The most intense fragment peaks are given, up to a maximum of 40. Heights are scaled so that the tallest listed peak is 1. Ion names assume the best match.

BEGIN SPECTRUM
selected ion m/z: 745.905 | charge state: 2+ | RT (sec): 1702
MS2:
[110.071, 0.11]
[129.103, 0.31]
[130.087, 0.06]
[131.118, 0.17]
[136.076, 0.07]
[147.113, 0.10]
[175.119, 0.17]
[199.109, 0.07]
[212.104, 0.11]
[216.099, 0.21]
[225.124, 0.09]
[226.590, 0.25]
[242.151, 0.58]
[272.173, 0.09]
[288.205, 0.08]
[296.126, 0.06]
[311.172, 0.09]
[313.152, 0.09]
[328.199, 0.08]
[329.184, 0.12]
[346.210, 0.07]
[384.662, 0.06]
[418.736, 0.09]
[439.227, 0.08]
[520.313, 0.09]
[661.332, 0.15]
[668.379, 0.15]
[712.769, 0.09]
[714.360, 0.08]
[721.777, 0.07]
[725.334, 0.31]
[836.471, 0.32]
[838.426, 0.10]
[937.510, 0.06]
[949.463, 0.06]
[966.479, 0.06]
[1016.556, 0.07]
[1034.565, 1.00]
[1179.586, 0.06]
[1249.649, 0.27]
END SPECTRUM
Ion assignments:
175.119  y1+
199.109  internal-PT
216.099  internal-QS
225.124  b2-NH3+
242.151  b2+
272.173  y2+
311.172  b3-H2O+
313.152  internal-SQP
329.184  b3+
418.736  y8++
439.227  b4-H2O+
668.379  y6+
836.471  y8+
937.510  y9+
1016.556  y10-H2O+
1034.565  y10+
1249.649  y12+
Possible identities:
#1 LQSQPTPAPGQ[Deamidated]LPR	95%
PTMs: deamidation on Q11
Elemental formula: C65H107N19O21
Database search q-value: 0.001
Observed mass: 1489.795 Da

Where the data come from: Taxonomy: Arabidopsis thaliana. Conditions of this sample: strain: Col-0; genotype: wild type; treatment: 15N metabolic labelling. Proteins were subjected to digestion with trypsin. Spectra were acquired by HCD fragmentation; the instrument was Orbitrap Exploris 240.